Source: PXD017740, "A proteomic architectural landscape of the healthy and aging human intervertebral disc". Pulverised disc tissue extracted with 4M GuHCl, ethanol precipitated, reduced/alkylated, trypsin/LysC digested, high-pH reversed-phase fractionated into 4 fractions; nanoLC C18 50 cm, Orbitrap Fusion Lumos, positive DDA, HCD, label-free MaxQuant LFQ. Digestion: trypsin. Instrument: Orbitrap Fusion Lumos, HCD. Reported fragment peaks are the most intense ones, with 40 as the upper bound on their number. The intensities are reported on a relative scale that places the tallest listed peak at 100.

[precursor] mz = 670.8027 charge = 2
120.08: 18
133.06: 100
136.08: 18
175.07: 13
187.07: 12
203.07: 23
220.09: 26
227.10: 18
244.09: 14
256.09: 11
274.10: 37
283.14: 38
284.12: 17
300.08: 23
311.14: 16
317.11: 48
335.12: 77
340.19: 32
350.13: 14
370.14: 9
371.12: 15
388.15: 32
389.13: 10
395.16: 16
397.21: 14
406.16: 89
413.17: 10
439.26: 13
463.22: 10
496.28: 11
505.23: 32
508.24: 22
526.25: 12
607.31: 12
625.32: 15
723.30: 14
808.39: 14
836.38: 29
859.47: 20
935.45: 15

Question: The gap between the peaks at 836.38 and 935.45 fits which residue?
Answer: The interval measures 99.07 and matches valine (V), residue mass 99.07.

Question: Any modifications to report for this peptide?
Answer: No, nothing to report.

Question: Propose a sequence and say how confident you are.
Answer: FYEGPELVADSN, 99%

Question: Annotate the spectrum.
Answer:
133.06 → y1
406.16 → y4
335.12 → y3
317.11 → y3-H2O
283.14 → a2
274.10 → ADS internal
388.15 → y4-H2O
340.19 → PEL internal
505.23 → y5
836.38 → b7
220.09 → y2
203.07 → y2-NH3
136.08 → Imm-Y
120.08 → Imm-F
227.10 → PE internal
284.12 → EGP internal
311.14 → b2
625.32 → PELVAD internal
935.45 → b8
808.39 → a7
350.13 → YEG internal
397.21 → GPEL internal
723.30 → b6
439.26 → PELV internal
187.07 → EG internal
256.09 → ADS-H2O internal
413.17 → EGPE internal
389.13 → y4-NH3

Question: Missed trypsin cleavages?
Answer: There are none.

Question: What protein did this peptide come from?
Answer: Cartilage oligomeric matrix protein (COMP, P49747), residues 699 to 710.

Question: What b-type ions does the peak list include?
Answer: b2, b6, b7 and b8.

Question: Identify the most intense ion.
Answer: The peak at m/z 133.06 is y1: the last residue (N), charge 1+.